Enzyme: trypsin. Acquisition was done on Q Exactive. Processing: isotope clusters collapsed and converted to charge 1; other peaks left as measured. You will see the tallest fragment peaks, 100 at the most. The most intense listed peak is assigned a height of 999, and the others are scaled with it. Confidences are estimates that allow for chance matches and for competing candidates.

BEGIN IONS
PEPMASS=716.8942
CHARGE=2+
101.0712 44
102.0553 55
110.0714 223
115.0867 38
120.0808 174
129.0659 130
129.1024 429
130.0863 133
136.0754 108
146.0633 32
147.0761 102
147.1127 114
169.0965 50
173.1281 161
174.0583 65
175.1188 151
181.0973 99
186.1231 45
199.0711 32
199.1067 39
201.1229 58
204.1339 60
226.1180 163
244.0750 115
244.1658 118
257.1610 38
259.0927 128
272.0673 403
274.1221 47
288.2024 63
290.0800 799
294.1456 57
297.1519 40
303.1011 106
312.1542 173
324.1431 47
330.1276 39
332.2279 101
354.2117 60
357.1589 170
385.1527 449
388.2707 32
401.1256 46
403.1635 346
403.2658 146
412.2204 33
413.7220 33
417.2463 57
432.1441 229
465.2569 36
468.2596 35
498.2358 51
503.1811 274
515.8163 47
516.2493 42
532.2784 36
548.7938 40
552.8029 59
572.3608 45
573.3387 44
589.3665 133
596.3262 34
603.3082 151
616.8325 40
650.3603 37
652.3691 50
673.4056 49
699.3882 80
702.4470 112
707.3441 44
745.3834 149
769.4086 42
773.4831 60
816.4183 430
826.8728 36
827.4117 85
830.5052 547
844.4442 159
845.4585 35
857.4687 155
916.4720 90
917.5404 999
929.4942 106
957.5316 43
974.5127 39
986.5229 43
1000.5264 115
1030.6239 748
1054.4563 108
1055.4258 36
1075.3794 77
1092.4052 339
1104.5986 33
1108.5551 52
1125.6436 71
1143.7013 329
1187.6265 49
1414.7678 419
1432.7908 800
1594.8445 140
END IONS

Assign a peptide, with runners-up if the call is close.
EC[+57.0215]ILSGALSVAGKK (0.98)

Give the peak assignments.
147.11 y(1) | 332.23 y(3) | 403.27 y(4) | 589.37 y(6) | 702.45 y(7) | 773.48 y(8) | 830.51 y(9) | 917.54 y(10) | 1030.62 y(11) | 515.82 y(11)^2 | 1143.70 y(12) | 572.36 y(12)^2 | 652.37 y(13)^2 | 290.08 b(2) | 403.16 b(3) | 516.25 b(4) | 129.10 y(1)-H2O | 130.09 y(1)-NH3 | 272.07 b(2)-H2O | 385.15 b(3)-H2O | 498.24 b(4)-H2O | 102.06 a(1) | 101.07 internal GA-CO | 129.07 internal GA | 173.13 internal LS-CO | 186.12 internal GK | 201.12 internal LS | 257.16 internal AGK | 274.12 internal C[+57.0215]I